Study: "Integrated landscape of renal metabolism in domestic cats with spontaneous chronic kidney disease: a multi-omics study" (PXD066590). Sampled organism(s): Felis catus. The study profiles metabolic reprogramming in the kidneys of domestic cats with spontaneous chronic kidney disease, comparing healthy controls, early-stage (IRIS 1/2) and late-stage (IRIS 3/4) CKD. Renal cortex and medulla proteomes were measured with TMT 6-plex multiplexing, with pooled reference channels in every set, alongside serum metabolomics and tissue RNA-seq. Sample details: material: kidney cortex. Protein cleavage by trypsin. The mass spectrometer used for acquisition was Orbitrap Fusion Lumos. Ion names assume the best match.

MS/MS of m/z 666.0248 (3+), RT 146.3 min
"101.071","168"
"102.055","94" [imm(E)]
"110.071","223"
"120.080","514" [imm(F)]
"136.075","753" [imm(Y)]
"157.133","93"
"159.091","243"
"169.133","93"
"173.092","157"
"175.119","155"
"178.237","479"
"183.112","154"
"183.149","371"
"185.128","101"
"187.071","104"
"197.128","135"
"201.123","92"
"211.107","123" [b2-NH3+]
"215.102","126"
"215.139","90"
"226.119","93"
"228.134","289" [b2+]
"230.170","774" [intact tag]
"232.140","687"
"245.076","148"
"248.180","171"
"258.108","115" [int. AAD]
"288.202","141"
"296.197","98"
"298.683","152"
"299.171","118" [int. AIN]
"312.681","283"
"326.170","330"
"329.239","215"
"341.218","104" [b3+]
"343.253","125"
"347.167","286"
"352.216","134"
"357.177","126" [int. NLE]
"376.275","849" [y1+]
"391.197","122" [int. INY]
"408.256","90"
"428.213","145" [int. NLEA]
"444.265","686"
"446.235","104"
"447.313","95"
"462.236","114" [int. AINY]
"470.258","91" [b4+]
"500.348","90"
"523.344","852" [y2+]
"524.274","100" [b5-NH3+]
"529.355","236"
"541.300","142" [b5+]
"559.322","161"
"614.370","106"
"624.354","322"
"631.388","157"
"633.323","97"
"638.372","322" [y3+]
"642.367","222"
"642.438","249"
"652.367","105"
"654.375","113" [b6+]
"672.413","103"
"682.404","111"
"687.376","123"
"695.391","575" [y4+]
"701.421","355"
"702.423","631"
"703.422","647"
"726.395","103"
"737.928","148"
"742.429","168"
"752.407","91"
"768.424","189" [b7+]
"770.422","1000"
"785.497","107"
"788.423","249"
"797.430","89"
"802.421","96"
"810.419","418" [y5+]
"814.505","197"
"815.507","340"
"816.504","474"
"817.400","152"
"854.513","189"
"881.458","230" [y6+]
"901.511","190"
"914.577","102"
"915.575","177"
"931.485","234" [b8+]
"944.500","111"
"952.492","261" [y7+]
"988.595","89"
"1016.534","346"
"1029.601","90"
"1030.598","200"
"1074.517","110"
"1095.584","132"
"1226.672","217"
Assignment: LNLEAINYLAADGDFK[TMT6plex]
Posterior probability: 0.99
Mods: a TMT 6/10/11-plex tag on K16
Chemical formula: C88[13C]4H143N20[15N]O28
Calculated monoisotopic mass: 1995.0516 Da
Error: +0.5 ppm
Intensity explained: 33%
Cleavages seen: 14 of 15
Protein: Galectin (LGALS1, A0ABI8A295)
Position in protein: 178-193
Protein's organism: Felis catus
Neutral mass: 1995.053 Da